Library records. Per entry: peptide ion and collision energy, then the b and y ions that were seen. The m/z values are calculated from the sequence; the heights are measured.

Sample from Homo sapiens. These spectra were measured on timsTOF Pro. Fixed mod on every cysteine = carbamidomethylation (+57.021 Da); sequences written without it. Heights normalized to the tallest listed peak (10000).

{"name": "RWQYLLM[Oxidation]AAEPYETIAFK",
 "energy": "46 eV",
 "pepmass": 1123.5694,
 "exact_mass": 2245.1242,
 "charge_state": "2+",
 "m_z": [294.181,365.218,478.302,579.350,708.393,747.394,871.456,968.509,1078.550,1097.551,1278.630],
 "i": [7920,10000,7012,8184,7012,7534,2598,4675,1299,3118,4026],
 "annotation": ["y2","y3","y4","y5","y6","b5","y7","y8","b8","y9","b10"]}

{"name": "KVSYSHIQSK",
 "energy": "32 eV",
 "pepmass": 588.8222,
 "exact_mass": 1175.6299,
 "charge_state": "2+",
 "m_z": [315.203,362.203,475.287,565.298,612.346,699.378,702.357,815.441,862.442,943.500,949.474,1048.542],
 "i": [8848,4905,2788,2500,3076,5479,4424,10000,4038,3943,6440,2404],
 "annotation": ["b3","y3","y4","b5","y5","y6","b6","b7","y7","b8","y8","y9"]}

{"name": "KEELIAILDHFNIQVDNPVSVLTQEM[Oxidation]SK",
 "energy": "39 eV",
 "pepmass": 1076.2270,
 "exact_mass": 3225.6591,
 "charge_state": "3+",
 "m_z": [500.271,510.223,613.356,638.281,739.329,768.925,832.954,852.413,882.488,1038.514,1045.549,1095.084,1101.547,1138.600,1188.134,1244.676,1423.750,1463.705],
 "i": [6074,5190,8989,8862,1393,10000,3672,8354,3672,2913,9365,5947,8735,3418,5825,6582,3672,1266],
 "annotation": ["b4","y4","b5","y5","y6","b13^2","b14^2","y7","b15^2","y9","b18^2","b19^2","y19^2","b20^2","b21^2","b22^2","b25^2","y13"]}

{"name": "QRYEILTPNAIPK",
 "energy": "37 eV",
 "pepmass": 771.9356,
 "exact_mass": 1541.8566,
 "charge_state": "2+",
 "m_z": [244.166,285.167,357.250,428.287,542.330,577.273,639.382,690.357,740.430,803.441,853.514,904.489,966.598,1095.641,1115.584,1186.621,1299.706],
 "i": [10000,1659,2292,4829,2097,3171,2097,3171,2488,3171,2000,7368,2097,585,1024,2878,4536],
 "annotation": ["y2","b2","y3","y4","y5","b4","y6","b5","y7","b6","y8","b7","y9","y10","b9","b10","b11"]}

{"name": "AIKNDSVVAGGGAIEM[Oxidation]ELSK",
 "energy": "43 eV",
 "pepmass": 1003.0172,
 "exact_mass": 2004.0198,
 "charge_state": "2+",
 "m_z": [347.229,427.266,542.293,629.325,728.394,752.349,827.462,865.434,898.499,955.521,993.492,1050.514,1107.535,1178.572,1277.641,1692.811],
 "i": [3875,8125,3501,1250,6499,2876,2625,2749,2625,10000,3250,5498,6377,9624,5000,5625],
 "annotation": ["y3","b4","b5","b6","b7","y6","b8","y7","b9","b10","y9","y10","y11","y12","y13","y17"]}

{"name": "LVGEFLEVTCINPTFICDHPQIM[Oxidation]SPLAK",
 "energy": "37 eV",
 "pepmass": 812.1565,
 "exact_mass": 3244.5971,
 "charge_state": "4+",
 "m_z": [399.224,428.287,706.837,763.379,788.419,836.913,887.437,887.487,935.963,1000.550,1049.527,1129.542,1148.566,1261.650,1672.819],
 "i": [9292,6470,6587,10000,3176,6821,8706,1294,6001,1177,4470,5649,5293,2825,2705],
 "annotation": ["b4","y4","y12^2","y13^2","b7","y14^2","y15^2","b8","y16^2","y9","y18^2","y19^2","b10","b11","y14"]}

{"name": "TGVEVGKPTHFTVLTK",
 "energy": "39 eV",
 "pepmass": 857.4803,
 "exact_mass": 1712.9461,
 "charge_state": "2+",
 "m_z": [248.160,258.145,361.245,387.187,460.313,486.256,543.277,561.361,671.372,708.429,768.425,869.473,946.536,1006.532,1043.588,1228.705,1254.648,1353.716],
 "i": [6792,9014,10000,7285,5801,8887,2469,3086,7285,1235,8521,1605,6421,3579,7036,1729,5186,1235],
 "annotation": ["y2","b3","y3","b4","y4","b5","b6","y5","b7","y6","b8","b9","y8","b10","y9","y11","b12","b13"]}

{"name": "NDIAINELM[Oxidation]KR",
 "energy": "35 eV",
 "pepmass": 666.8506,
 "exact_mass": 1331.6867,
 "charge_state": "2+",
 "m_z": [230.077,303.214,343.161,414.198,450.249,527.282,563.333,692.376,806.419,883.452,919.503,990.540,1103.624],
 "i": [7554,5483,10000,8369,4075,2888,5039,2000,5186,1777,3037,6445,1704],
 "annotation": ["b2","y2","b3","b4","y3","b5","y4","y5","y6","b8","y7","y8","y9"]}

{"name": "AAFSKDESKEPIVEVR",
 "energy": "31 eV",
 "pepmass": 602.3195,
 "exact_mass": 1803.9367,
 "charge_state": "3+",
 "m_z": [274.187,356.721,377.182,403.230,421.243,485.290,502.298,505.277,528.806,547.262,593.327,595.788,615.382,620.304,650.841,712.435,714.888,749.346,758.404,766.386,831.938,836.378,841.478,964.473,969.573,1056.605,1093.516,1185.647],
 "i": [2347,2856,1803,6699,1394,1599,6191,919,3435,4558,2347,3469,4729,2688,2279,10000,2585,1428,2551,1190,2380,2313,1462,884,1293,1157,1428,1837],
 "annotation": ["y2","y6^2","b4","y3","y7^2","y8^2","y4","b5","y9^2","b10^2","y10^2","b11^2","y5","b6","y11^2","y6","y12^2","b7","y13^2","b14^2","y14^2","b8","y7","b9","y8","y9","b10","y10"]}

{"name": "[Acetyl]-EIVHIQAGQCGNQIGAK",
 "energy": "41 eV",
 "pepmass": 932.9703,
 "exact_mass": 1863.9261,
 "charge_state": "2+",
 "m_z": [218.150,275.171,285.145,388.255,516.314,521.272,630.357,634.356,687.378,762.414,833.452,847.409,890.473,975.468,1018.532,1032.489,1103.526,1231.585,1235.584,1344.669,1349.627,1477.685,1481.728,1590.769],
 "i": [5801,6001,3667,10000,2400,10000,3201,7935,3132,3000,3933,5132,667,2400,1600,2200,3000,3533,2200,733,3867,4268,2932,667],
 "annotation": ["y2","y3","b2","y4","y5","b4","y6","b5","y7","b6","b7","y8","b8","y9","b9","y10","y11","y12","b11","y13","b12","b13","y14","b14"]}

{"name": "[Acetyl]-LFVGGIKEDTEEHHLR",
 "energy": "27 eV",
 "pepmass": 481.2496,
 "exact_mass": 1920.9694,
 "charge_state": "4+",
 "m_z": [281.664,288.203,303.170,346.185,410.707,425.262,459.260,461.230,518.744,562.321,583.265,616.314,647.313,691.363,732.365,760.876,810.410,820.406,921.454,1036.481,1165.523],
 "i": [10000,3677,3945,3242,3730,8867,1621,4377,4919,1514,4919,6704,3188,3242,3081,9082,2810,1135,3567,1514,2810],
 "annotation": ["y4^2","y2","b2","y5^2","y6^2","y3","b4","y7^2","y8^2","y4","y9^2","b11^2","y10^2","y5","y12^2","y13^2","y14^2","y6","y7","y8","y9"]}

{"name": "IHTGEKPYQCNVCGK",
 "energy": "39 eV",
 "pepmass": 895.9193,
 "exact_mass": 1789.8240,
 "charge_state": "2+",
 "m_z": [251.150,352.198,364.165,538.262,666.357,737.307,865.365,926.473,1125.482,1427.674,1439.641,1587.704],
 "i": [9165,10000,5415,7363,5278,3333,3333,6250,3193,1389,6665,1389],
 "annotation": ["b2","b3","y3","b5","b6","y6","y7","b8","y9","b12","y12","b13"]}

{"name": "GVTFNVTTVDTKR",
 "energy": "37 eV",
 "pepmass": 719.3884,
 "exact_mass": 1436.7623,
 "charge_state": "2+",
 "m_z": [258.145,404.262,405.213,519.256,519.289,618.325,618.357,719.372,719.405,820.452,919.488,919.521,1033.564,1180.632,1281.680],
 "i": [2375,4624,2812,1875,3374,1500,5063,5249,4500,10000,3999,4250,5874,2625,2312],
 "annotation": ["b3","y3","b4","b5","y4","b6","y5","b7","y6","y7","b9","y8","y9","y10","y11"]}

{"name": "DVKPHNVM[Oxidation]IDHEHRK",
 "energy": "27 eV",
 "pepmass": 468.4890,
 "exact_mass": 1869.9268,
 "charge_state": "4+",
 "m_z": [289.158,303.214,343.198,346.180,353.691,395.714,411.204,440.250,440.273,467.746,469.232,525.774,541.264,569.315,577.309,583.287,590.798,647.820,691.352,706.374,716.338,716.349,764.875,790.421,821.401,934.485,1081.521,1165.567,1180.589],
 "i": [3186,1298,1357,2949,3127,2035,3215,679,10000,3303,2124,295,2183,5811,2242,1829,1593,3569,1445,6694,354,1918,1445,1121,2449,2330,1858,885,295],
 "annotation": ["b5^2","y2","b3","b6^2","y5^2","b7^2","y6^2","b4","y3","y7^2","b8^2","b9^2","y8^2","y4","b5","b10^2","y9^2","y10^2","b6","y5","b12^2","y11^2","y12^2","b7","y6","y7","y8","b10","y9"]}